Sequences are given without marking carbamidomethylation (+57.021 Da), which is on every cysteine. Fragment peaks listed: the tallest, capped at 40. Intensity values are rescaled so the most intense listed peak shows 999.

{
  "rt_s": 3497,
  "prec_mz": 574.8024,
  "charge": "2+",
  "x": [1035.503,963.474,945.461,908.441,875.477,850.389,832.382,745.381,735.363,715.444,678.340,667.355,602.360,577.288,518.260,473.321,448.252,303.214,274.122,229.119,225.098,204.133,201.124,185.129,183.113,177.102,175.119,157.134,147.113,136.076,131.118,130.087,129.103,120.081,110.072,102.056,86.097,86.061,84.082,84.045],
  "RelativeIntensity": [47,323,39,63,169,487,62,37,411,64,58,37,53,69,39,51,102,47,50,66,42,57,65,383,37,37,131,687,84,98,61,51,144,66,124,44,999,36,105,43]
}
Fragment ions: {"175.119": "y1", "303.214": "y2", "473.321": "y4", "602.360": "y5", "715.444": "y6", "875.477": "y7", "1035.503": "y8", "518.260": "y8^2", "274.122": "b2", "84.045": "E-18 immonium", "84.082": "K-17 immonium", "86.097": "L/I immonium", "102.056": "E immonium"}
Leading candidate: ICCLEGLKR
ID confidence: 90%
Elemental formula: C47H85N15O14S2 | Bonds covered: 7 of 8 | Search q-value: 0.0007 | Protein match: Voltage-dependent calcium channel gamma-8 subunit (Cacng8, Q8VHW2) | Residues: 89-97 | Taxon: Mus musculus
Probably co-isolated: AIIDGTESVSR [z=2] - b2 185.129, y4 448.252, y6 678.340, y7 735.363, y8 850.389, y9 963.474

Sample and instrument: The sample material stems from Mus musculus. The study asks whether activated Gαo directly binds effector proteins in the brain. Gαo complexes were immunopurified from mouse brain lysates pretreated with GDP or GTPγS, with control IgG immunoprecipitations as negative controls, in triplicate, and analysed by LC-MS/MS to find proteins enriched with active Gαo. Conditions of this sample: material: whole brain lysate immunoprecipitate; treatment: anti-Gαo IP, GTPγS; dose: 100 µM nucleotide; extract: gel plug in-gel tryptic digest. Proteins were proteolysed with trypsin. The spectra were recorded on Q Exactive Plus.